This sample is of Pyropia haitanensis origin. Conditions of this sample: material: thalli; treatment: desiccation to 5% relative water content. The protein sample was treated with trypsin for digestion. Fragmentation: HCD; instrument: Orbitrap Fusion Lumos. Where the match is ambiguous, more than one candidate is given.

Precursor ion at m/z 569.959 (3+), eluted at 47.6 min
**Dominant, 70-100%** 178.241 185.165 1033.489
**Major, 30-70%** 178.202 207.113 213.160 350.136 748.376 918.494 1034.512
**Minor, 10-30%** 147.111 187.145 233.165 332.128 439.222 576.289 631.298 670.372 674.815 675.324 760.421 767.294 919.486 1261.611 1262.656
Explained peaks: y1 at 147.11; a2 at 185.17; b2 at 213.16; internal FSD at 350.14; y3 at 439.22; y4 at 576.29; y11²⁺ at 631.30; y12²⁺ at 674.82; y9 at 1033.49; y11 at 1261.61
Best candidate: VLFSDLDGTLAHYEK
Probability correct: 0.99
Modifications: none
Intensity explained: 45%
Bond coverage: 7 of 14
Observed mass: 1706.855 Da
Order not shown by the fragments: V1-L2, D5-L6, D7-A11, Y13-E14